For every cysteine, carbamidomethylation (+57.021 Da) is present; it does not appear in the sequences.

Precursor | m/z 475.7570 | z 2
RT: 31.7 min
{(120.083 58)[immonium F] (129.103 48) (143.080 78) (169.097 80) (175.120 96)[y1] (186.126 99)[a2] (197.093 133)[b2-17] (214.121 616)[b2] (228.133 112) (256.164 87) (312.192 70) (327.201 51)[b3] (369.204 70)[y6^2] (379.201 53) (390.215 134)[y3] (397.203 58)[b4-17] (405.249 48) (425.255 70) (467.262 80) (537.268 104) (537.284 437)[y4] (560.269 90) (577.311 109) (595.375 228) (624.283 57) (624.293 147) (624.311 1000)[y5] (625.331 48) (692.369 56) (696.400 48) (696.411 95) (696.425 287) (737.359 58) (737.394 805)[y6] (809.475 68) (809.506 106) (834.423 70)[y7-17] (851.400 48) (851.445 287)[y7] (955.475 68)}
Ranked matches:
1) VNLSFTNR, 0.99
Modified residues: none; Elemental formula: C41H67N13O13; Neutral mass: 949.499 Da; Order taken from the database: T6-N7

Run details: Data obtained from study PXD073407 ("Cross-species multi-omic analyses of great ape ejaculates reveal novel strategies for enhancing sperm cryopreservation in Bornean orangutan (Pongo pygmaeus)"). Organisms in this study: Pan troglodytes and Pongo pygmaeus. Recorded for this sample: material: sperm cells. The peptides result from digestion with trypsin. The experiment used Orbitrap Fusion as its mass spectrometer.